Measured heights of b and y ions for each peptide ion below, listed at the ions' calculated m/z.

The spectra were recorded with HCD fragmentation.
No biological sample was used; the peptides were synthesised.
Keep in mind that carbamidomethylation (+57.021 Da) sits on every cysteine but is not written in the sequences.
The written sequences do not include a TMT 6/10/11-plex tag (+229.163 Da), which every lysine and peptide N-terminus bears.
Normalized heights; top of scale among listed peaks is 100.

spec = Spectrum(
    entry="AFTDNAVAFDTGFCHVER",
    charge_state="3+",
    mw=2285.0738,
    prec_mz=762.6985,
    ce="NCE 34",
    peak_list={175.119: (14.0, "y(1)"), 301.207: (3.0, "b(1)"), 304.162: (4.0, "y(2)"), 350.663: (3.0, "y(5)²⁺"), 403.230: (4.0, "y(3)"), 448.276: (11.0, "b(2)"), 503.232: (15.0, "y(8)²⁺"), 540.289: (13.0, "y(4)"), 549.323: (12.0, "b(3)"), 664.350: (36.0, "b(4)"), 700.320: (14.0, "y(5)"), 778.393: (67.0, "b(5)"), 847.388: (7.0, "y(6)"), 849.430: (100.0, "b(6)"), 904.409: (24.0, "y(7)"), 948.499: (22.0, "b(7)"), 1005.457: (42.0, "y(8)"), 1019.536: (17.0, "b(8)"), 1120.484: (30.0, "y(9)"), 1267.552: (27.0, "y(10)"), 1338.590: (37.0, "y(11)")}
)

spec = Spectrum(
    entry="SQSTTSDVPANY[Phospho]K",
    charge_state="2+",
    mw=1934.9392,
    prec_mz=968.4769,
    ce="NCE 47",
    peak_list={317.202: (74.0, "b(1)"), 376.276: (40.0, "y(1)"), 445.261: (58.0, "b(2)"), 532.293: (38.0, "b(3)"), 619.305: (16.0, "y(2)"), 633.341: (22.0, "b(4)"), 733.348: (16.0, "y(3)"), 734.388: (18.0, "b(5)"), 804.385: (13.0, "y(4)"), 901.438: (30.0, "y(5)"), 936.447: (100.0, "b(7)"), 1000.507: (3.0, "y(6)"), 1035.516: (6.0, "b(8)")}
)

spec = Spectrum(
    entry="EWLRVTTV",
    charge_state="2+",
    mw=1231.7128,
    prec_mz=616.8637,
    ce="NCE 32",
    peak_list={118.086: (11.0, "y(1)"), 219.134: (72.0, "y(2)"), 320.182: (15.0, "y(3)"), 359.213: (87.0, "b(1)"), 407.742: (100.0, "b(4)²⁺"), 419.250: (4.0, "y(4)"), 457.276: (16.0, "b(5)²⁺"), 507.800: (45.0, "b(6)²⁺"), 545.292: (51.0, "b(2)"), 558.324: (90.0, "b(7)²⁺"), 575.351: (13.0, "y(5)"), 658.376: (30.0, "b(3)"), 688.435: (14.0, "y(6)"), 814.477: (4.0, "b(4)"), 874.515: (51.0, "y(7)"), 913.546: (4.0, "b(5)"), 1014.593: (5.0, "b(6)")}
)

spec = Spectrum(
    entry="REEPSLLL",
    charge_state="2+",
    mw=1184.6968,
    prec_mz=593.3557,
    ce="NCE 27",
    peak_list={132.102: (3.0, "y(1)"), 245.186: (12.0, "y(2)"), 386.271: (1.0, "b(1)"), 414.724: (5.0, "b(5)²⁺"), 471.266: (24.0, "b(6)²⁺"), 515.314: (4.0, "b(2)"), 527.808: (100.0, "b(7)²⁺"), 542.355: (8.0, "y(5)"), 644.357: (14.0, "b(3)"), 671.397: (2.0, "y(6)"), 828.441: (2.0, "b(5)"), 941.525: (11.0, "b(6)"), 1054.609: (3.0, "b(7)")}
)

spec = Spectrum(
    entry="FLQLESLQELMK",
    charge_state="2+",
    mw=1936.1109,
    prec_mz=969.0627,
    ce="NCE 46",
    peak_list={376.276: (45.0, "y(1)"), 377.239: (100.0, "b(1)"), 490.323: (58.0, "b(2)"), 507.316: (17.0, "y(2)"), 618.381: (67.0, "b(3)"), 620.400: (14.0, "y(3)"), 731.465: (20.0, "b(4)"), 749.443: (7.0, "y(4)"), 860.508: (27.0, "b(5)"), 877.501: (3.0, "y(5)"), 947.540: (17.0, "b(6)"), 1060.624: (4.0, "b(7)"), 1077.618: (3.0, "y(7)"), 1188.683: (4.0, "b(8)")}
)

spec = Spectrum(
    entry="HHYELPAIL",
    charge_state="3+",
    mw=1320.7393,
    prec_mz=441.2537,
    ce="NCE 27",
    peak_list={132.102: (32.0, "y(1)"), 245.186: (4.0, "y(2)"), 252.648: (2.0, "b(2)²⁺"), 334.179: (6.0, "b(3)²⁺"), 367.229: (3.0, "b(1)"), 398.701: (41.0, "b(4)²⁺"), 455.243: (100.0, "b(5)²⁺"), 503.769: (48.0, "b(6)²⁺"), 539.288: (72.0, "b(7)²⁺"), 595.830: (2.0, "b(8)²⁺"), 667.351: (3.0, "b(3)"), 796.394: (7.0, "b(4)"), 909.478: (13.0, "b(5)"), 1077.568: (2.0, "b(7)")}
)

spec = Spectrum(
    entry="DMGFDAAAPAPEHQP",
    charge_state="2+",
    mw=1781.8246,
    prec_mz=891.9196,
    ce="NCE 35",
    peak_list={244.129: (4.0, "y(2)"), 345.197: (24.0, "b(1)"), 381.188: (25.0, "y(3)"), 476.238: (6.0, "b(2)"), 533.259: (7.0, "b(3)"), 607.283: (7.0, "y(5)"), 680.328: (8.0, "b(4)"), 770.359: (15.0, "b(13)²⁺"), 775.373: (5.0, "y(7)"), 795.354: (60.0, "b(5)"), 834.388: (12.0, "b(14)²⁺"), 866.392: (38.0, "b(6)"), 937.429: (73.0, "b(7)"), 1008.466: (100.0, "b(8)"), 1105.519: (9.0, "b(9)"), 1176.556: (35.0, "b(10)"), 1402.651: (9.0, "b(12)")}
)

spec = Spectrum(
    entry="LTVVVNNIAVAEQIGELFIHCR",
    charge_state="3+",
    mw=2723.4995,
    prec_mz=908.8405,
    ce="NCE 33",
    peak_list={175.119: (16.0, "y(1)"), 335.150: (10.0, "y(2)"), 444.302: (5.0, "b(2)"), 472.209: (31.0, "y(3)"), 543.370: (27.0, "b(3)"), 585.293: (15.0, "y(4)"), 642.439: (78.0, "b(4)"), 732.361: (24.0, "y(5)"), 741.507: (52.0, "b(5)"), 845.445: (23.0, "y(6)"), 855.550: (36.0, "b(6)"), 969.593: (100.0, "b(7)"), 974.488: (7.0, "y(7)"), 1031.509: (64.0, "y(8)"), 1082.677: (22.0, "b(8)"), 1144.593: (34.0, "y(9)"), 1153.714: (24.0, "b(9)"), 1272.652: (23.0, "y(10)"), 1401.694: (22.0, "y(11)"), 1472.731: (32.0, "y(12)"), 1571.800: (8.0, "y(13)"), 1642.837: (18.0, "y(14)")}
)

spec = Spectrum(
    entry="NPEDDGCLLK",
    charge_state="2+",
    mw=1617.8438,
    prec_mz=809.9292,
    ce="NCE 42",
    peak_list={344.213: (100.0, "b(1)"), 376.276: (61.0, "y(1)"), 441.266: (6.0, "b(2)"), 489.360: (27.0, "y(2)"), 570.308: (10.0, "b(3)"), 602.444: (12.0, "y(3)"), 685.335: (17.0, "b(4)"), 762.474: (4.0, "y(4)"), 800.362: (15.0, "b(5)"), 819.496: (20.0, "y(5)"), 857.384: (5.0, "b(6)"), 934.523: (7.0, "y(6)"), 1017.414: (9.0, "b(7)"), 1049.550: (4.0, "y(7)"), 1130.499: (3.0, "b(8)"), 1178.592: (2.0, "y(8)"), 1243.583: (1.0, "b(9)"), 1275.645: (5.0, "y(9)")}
)

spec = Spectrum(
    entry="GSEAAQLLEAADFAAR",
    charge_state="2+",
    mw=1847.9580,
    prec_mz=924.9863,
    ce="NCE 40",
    peak_list={175.119: (59.0, "y(1)"), 246.156: (8.0, "y(2)"), 287.192: (16.0, "b(1)"), 317.193: (9.0, "y(3)"), 374.224: (17.0, "b(2)"), 464.262: (100.0, "y(4)"), 503.266: (44.0, "b(3)"), 574.303: (41.0, "b(4)"), 579.289: (6.0, "y(5)"), 645.341: (29.0, "b(5)"), 650.326: (3.0, "y(6)"), 721.363: (16.0, "y(7)"), 773.399: (50.0, "b(6)"), 850.405: (5.0, "y(8)"), 886.483: (20.0, "b(7)"), 963.489: (5.0, "y(9)"), 999.567: (6.0, "b(8)"), 1076.573: (4.0, "y(10)"), 1128.610: (5.0, "b(9)"), 1199.647: (2.0, "b(10)"), 1204.632: (2.0, "y(11)"), 1275.669: (4.0, "y(12)"), 1346.706: (5.0, "y(13)"), 1385.711: (3.0, "b(12)"), 1475.749: (1.0, "y(14)"), 1562.781: (1.0, "y(15)"), 1674.854: (2.0, "b(15)")}
)